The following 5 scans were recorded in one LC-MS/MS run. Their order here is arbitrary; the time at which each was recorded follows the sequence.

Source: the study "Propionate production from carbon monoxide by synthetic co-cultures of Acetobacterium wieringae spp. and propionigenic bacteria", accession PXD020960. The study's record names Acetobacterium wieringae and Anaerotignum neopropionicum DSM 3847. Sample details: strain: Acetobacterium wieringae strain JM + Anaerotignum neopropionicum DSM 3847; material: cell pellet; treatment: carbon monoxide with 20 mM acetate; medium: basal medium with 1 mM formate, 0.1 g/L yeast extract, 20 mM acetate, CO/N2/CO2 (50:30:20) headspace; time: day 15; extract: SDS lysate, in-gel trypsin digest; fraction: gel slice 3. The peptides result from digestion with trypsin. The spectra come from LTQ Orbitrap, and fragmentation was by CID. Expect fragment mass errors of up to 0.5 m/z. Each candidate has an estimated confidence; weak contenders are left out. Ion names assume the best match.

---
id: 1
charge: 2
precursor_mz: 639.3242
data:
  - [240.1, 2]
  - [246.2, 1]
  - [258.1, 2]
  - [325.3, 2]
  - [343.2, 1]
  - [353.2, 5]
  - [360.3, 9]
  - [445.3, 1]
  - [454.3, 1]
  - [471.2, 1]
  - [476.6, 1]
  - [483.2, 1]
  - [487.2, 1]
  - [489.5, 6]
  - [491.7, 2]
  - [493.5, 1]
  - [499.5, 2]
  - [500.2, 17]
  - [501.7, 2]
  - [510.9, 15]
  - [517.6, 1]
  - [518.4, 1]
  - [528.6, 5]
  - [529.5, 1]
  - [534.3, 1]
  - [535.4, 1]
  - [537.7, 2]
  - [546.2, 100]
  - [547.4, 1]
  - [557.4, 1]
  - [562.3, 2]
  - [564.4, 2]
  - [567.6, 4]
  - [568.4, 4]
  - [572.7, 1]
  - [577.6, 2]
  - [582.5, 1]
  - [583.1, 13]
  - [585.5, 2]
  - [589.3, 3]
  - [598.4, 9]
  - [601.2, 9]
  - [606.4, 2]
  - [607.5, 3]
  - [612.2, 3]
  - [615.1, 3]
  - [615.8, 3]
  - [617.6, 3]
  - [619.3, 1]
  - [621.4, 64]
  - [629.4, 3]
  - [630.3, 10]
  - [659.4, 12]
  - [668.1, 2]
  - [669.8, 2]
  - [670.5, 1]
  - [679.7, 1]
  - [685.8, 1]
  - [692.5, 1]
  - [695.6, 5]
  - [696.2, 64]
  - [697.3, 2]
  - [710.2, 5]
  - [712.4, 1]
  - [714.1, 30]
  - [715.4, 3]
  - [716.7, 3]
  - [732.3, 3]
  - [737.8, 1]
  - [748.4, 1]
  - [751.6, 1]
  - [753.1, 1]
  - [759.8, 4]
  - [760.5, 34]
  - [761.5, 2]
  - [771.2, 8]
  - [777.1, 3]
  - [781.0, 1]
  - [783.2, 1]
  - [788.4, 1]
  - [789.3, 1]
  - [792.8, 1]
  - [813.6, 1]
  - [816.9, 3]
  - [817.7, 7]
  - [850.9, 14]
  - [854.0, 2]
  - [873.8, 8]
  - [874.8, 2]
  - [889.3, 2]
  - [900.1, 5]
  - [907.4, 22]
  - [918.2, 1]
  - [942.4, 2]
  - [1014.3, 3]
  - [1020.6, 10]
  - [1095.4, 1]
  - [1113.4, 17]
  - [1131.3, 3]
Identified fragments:
- y3, 360.3
- y4, 489.5
- y5, 546.2
- y6, 659.4
- y7, 760.5
- y8, 907.4
- y9, 1020.6
- y9++, 510.9
- b6, 732.3
- b2-H2O, 240.1
- b3-H2O, 353.2
- b4-H2O, 500.2
- b5-H2O, 601.2
- b6-NH3, 715.4
- b10-H2O, 1113.4
- p-H2O++, 630.3
- y5 isotope, 547.4
- y7 isotope, 761.5
Leading candidate: EQIM(+15.99)TIGENVK
Probability correct: 99%
Retention time: 20.6 min

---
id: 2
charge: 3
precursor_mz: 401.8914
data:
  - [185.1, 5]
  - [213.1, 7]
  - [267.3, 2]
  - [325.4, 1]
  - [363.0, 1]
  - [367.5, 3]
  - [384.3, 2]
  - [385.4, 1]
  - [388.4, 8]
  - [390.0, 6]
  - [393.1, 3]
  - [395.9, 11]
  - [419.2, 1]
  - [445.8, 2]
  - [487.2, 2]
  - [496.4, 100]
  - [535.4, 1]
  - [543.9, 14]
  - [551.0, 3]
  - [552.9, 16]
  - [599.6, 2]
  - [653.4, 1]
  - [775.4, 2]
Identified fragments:
- y5++, 267.3
- y7, 775.4
- y7++, 388.4
- y9++, 496.4
- y10++, 552.9
- b2, 213.1
- b7++, 393.1
- y10-H2O++, 543.9
- a2, 185.1
- p-H2O+++, 395.9
Leading candidate: VLTDLENSGKK
Probability correct: 99%
Retention time: 17.6 min

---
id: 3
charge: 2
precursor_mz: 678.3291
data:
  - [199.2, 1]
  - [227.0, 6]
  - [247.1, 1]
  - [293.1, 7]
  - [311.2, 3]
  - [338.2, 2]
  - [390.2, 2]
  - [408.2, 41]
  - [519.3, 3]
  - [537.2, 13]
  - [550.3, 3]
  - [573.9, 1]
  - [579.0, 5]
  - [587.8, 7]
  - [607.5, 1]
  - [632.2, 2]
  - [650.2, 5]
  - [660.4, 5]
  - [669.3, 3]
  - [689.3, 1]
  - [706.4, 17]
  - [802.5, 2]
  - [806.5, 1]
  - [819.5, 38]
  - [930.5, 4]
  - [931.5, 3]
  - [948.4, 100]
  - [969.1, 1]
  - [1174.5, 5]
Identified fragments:
- y2, 311.2
- y3, 408.2
- y4, 537.2
- y5, 650.2
- b5, 550.3
- b7, 706.4
- b8, 819.5
- b9, 948.4
- b11, 1174.5
- b11++, 587.8
- y2-H2O, 293.1
- y4-H2O, 519.3
- b7-NH3, 689.3
- b9-H2O, 930.5
- p-H2O++, 669.3
Leading candidate: KNGSYGVIEPEY
Probability correct: 99%
Retention time: 27.5 min

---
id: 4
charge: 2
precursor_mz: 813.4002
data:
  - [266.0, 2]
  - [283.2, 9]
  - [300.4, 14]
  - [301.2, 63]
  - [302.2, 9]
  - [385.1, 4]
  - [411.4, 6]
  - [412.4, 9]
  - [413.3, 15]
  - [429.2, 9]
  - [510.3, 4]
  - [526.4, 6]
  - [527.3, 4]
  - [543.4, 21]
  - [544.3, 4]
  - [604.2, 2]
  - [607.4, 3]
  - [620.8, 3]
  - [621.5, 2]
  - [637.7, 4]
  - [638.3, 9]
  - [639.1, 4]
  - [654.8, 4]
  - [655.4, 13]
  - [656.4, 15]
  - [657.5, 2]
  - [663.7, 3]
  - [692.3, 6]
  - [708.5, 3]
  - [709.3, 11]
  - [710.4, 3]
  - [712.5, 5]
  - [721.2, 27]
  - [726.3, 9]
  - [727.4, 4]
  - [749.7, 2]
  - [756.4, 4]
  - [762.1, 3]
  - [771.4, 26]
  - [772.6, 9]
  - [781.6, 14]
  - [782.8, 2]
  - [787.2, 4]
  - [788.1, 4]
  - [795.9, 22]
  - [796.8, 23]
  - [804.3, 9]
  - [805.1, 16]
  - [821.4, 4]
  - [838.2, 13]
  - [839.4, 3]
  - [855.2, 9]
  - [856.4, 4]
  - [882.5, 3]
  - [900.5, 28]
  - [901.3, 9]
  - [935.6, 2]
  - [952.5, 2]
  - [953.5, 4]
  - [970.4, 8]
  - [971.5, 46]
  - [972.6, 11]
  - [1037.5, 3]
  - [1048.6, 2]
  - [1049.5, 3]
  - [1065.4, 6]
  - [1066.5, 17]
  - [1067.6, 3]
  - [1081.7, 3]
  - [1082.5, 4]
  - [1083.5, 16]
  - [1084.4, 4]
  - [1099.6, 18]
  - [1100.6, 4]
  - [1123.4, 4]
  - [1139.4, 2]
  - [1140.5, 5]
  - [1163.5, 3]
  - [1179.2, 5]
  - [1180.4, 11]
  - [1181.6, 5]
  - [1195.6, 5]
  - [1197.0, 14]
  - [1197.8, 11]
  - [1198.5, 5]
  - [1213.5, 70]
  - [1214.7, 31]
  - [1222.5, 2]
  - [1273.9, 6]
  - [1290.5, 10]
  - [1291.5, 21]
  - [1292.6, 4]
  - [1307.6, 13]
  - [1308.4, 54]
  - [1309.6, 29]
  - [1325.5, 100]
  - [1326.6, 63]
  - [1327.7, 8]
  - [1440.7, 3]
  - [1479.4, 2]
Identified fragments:
- y3, 301.2
- y4, 429.2
- y5, 543.4
- y6, 656.4
- y7, 771.4
- y8, 900.5
- y9, 971.5
- y10, 1099.6
- y11, 1213.5
- y11++, 607.4
- y13, 1440.7
- y13++, 721.2
- y14++, 756.4
- b4, 413.3
- b5, 527.3
- b6, 655.4
- b7, 726.3
- b9, 970.4
- b10, 1083.5
- b12, 1325.5
- y5-NH3, 526.4
- y8-H2O, 882.5
- y10-NH3, 1082.5
- y11-H2O, 1195.6
- b5-NH3, 510.3
- b6-NH3, 638.3
- b7-H2O, 708.5
- b7-NH3, 709.3
- b9-H2O, 952.5
- b10-NH3, 1066.5
- b12-H2O, 1307.6
- y3-H2O or b3-NH3, 283.2
- p-H2O++, 804.3
- y5 isotope, 544.3
- b6-NH3 isotope, 639.1
- y6 isotope, 657.5
- b7-NH3 isotope, 710.4
- b7 isotope, 727.4
- y7 isotope, 772.6
- y8 isotope, 901.3
- y9 isotope, 972.6
- b10-NH3 isotope, 1067.6
- b10 isotope, 1084.4
- y10 isotope, 1100.6
- y11 isotope, 1214.7
Leading candidate: NANINQAEDLNQPGK
Probability correct: 99%
Retention time: 18.2 min

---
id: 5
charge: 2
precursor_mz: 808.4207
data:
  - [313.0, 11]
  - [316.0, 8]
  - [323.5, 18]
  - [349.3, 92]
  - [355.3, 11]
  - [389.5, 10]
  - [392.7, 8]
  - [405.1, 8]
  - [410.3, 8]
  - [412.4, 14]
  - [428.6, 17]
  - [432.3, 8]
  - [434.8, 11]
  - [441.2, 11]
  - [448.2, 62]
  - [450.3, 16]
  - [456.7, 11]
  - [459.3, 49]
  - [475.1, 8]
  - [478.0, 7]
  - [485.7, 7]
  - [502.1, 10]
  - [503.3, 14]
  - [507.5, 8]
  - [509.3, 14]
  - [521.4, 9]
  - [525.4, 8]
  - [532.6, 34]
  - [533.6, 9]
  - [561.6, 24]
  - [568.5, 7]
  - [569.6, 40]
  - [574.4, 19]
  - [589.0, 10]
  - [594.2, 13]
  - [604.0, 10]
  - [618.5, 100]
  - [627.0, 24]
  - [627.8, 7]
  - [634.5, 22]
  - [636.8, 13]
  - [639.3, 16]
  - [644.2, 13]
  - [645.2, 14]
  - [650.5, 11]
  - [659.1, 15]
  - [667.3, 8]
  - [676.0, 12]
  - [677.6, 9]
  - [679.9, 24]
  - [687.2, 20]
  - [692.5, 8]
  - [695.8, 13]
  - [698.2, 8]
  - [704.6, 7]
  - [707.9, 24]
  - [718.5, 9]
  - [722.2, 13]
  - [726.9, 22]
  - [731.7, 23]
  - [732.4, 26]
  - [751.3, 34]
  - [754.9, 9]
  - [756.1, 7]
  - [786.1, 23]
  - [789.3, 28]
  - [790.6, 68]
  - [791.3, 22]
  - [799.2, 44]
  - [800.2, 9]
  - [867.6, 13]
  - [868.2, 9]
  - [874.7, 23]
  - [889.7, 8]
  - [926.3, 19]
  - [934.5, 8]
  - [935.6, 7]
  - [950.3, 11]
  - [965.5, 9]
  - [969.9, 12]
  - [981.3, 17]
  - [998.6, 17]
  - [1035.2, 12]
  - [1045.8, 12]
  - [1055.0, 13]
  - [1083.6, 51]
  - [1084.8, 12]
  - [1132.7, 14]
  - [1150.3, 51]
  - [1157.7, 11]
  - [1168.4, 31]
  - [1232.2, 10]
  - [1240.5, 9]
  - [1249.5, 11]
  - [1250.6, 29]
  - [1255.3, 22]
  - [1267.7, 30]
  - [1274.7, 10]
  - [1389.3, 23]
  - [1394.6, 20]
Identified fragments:
- y3, 349.3
- y4, 448.2
- y6, 618.5
- y7, 731.7
- y12, 1274.7
- b9, 998.6
- b12, 1267.7
- y9-H2O++, 485.7
- b12-NH3, 1250.6
- p-H2O++, 799.2
Leading candidate: LIDDNGEQLGIVSSR
Probability correct: 99%
Retention time: 29.5 min